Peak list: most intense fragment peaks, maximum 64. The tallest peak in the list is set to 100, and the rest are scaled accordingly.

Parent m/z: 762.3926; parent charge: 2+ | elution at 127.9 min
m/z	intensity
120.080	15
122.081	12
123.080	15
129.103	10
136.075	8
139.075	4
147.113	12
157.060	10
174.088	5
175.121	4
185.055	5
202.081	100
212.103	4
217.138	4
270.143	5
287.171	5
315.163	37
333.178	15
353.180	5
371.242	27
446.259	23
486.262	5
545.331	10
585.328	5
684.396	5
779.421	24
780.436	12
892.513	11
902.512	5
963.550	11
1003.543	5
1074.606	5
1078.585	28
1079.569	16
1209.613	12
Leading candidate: SNLMDAISFVLGEK
ID confidence: 99%
Mods: none
Elemental formula: C67H110N16O22S
Precursor mass error: +0.3 ppm
Share of listed intensity explained: 67%
Backbone bonds with an ion: 10 of 13
Precursor neutral mass: 1522.771 Da
What each peak is: y1 (147.113); y3 (333.178); y4 (446.259); y5 (545.331); y7 (779.421); y8 (892.513); y9 (963.550); y10 (1078.585); y11 (1209.613); b2 (202.081); b3 (315.163); y1-H2O (129.103); b2-NH3 (185.055); a2 (174.088); a3 (287.171); imm(F) (120.080)

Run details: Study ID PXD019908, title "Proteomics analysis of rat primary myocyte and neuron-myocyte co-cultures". Species: Rattus norvegicus. Proteolytic enzyme: trypsin. MS/MS acquired on Q Exactive.